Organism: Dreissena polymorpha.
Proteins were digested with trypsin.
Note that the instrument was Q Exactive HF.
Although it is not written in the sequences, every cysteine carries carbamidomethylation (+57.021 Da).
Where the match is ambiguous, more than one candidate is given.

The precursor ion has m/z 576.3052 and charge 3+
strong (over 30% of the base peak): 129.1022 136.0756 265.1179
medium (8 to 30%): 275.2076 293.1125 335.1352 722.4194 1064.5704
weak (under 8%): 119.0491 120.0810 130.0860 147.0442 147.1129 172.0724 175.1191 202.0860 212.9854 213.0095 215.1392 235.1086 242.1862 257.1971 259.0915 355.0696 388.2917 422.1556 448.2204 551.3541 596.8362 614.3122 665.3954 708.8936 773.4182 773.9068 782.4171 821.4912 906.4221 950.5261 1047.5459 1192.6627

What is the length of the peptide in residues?
14 residues long.

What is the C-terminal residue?
That is lysine (K).

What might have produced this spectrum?
YEEIKNEVGNYIKK (high)

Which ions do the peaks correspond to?
129.10 -> y1-18 | 130.09 -> y1-17 | 136.08 -> Imm-Y | 147.11 -> y1 | 172.07 -> internal-GN | 242.19 -> internal-IK | 257.20 -> y2-18 | 259.09 -> internal-EE | 265.12 -> a2 | 275.21 -> y2 | 293.11 -> b2 | 335.14 -> internal-GNY | 388.29 -> y3 | 422.16 -> b3 | 448.22 -> internal-GNYI | 551.35 -> y4 | 596.84 -> y10^2 | 665.40 -> y5 | 708.89 -> y12-18^2 | 722.42 -> y6 | 773.42 -> y13-18^2 | 773.91 -> y13-17^2 | 782.42 -> y13^2 | 821.49 -> y7 | 906.42 -> b7 | 950.53 -> y8 | 1047.55 -> y9-17 | 1064.57 -> y9 | 1192.66 -> y10

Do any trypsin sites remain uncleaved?
Cleavage was missed after K5 and K13, for a total of 2.

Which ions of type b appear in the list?
b2, b3 and b7.